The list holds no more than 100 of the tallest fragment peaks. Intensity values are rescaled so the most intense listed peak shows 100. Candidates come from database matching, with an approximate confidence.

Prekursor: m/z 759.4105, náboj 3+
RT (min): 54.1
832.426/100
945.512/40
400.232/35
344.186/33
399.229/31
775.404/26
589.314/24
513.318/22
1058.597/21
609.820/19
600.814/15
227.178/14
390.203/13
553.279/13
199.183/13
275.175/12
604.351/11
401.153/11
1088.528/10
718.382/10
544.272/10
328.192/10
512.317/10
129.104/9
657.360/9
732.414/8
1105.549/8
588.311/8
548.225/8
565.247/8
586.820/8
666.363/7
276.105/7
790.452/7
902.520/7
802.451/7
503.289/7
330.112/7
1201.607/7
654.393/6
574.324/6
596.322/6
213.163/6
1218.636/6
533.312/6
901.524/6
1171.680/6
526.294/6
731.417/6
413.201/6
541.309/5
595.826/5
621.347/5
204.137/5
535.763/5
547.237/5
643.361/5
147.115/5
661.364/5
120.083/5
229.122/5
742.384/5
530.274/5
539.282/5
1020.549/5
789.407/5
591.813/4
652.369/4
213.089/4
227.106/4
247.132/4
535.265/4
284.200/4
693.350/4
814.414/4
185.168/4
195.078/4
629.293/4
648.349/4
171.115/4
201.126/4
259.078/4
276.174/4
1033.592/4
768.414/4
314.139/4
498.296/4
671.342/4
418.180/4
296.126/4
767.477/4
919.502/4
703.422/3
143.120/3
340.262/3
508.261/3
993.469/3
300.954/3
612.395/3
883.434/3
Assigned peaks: y1 +K = 147.115 | y2 +G = 204.137 | y3 +A = 275.175 | y4 +D = 390.203 | y5 +L = 503.289 | y6 +A = 574.324 | y7 +S = 661.364 | y8 +G = 718.382 | y9 +G = 775.404 | y10 +G = 832.426 | y11 +L = 945.512 | y12 +L = 1058.597 | y13 +I = 1171.680 | b2 +QM[+15.9949] = 276.105 | b4 +AA = 418.180 | b5 +F = 565.247 | b6 +K = 693.350 | b10 = 1105.549 | b10 2+ = 553.279 | b11 +I = 1218.636 | b11 2+ = 609.820 | b12 2+ +L = 666.363 | y1-H2O = 129.104 | y10-H2O = 814.414 | b2-NH3 = 259.078 | b3-NH3 = 330.112 | b4-NH3 = 401.153 | b5-H2O = 547.237 | b5-NH3 = 548.225 | b10-NH3 = 1088.528 | b10-H2O 2+ = 544.272 | b11-NH3 = 1201.607 | b11-H2O 2+ = 600.814 | b12-H2O 2+ = 657.360 | int(LG-CO) = 143.120 | int(LG) = 171.115 | int(VI-CO) = 185.168 | int(IL-CO) = 199.183 | int(TV) = 201.126 | int(PD) = 213.089 | int(VI) = 213.163 | int(IL) = 227.178 | int(LD) = 229.122 | int(FK) = 276.174 | int(LLG) = 284.200 | int(PDT-H2O) = 296.126 | int(PDT) = 314.139 | int(ILL) = 340.262 | int(PDTVI) = 526.294 | F immonium = 120.083
Proposed sequence: QM[+15.9949]AAFKPDTVILLGGGSALDAGK
Confidence in the match: secure
Molecular formula: C100H166N26O32S
Share of listed intensity explained: 58%
Protein match: Aldehyde-alcohol dehydrogenase (adhE, A0AB35G039)
Organism: Leuconostoc gelidum

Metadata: Experimental condition: material: bacterial cells; medium: meat simulation medium; time: exponential growth phase. Protease for the digest: trypsin. Fragmentation: HCD; instrument: Q Exactive HF-X.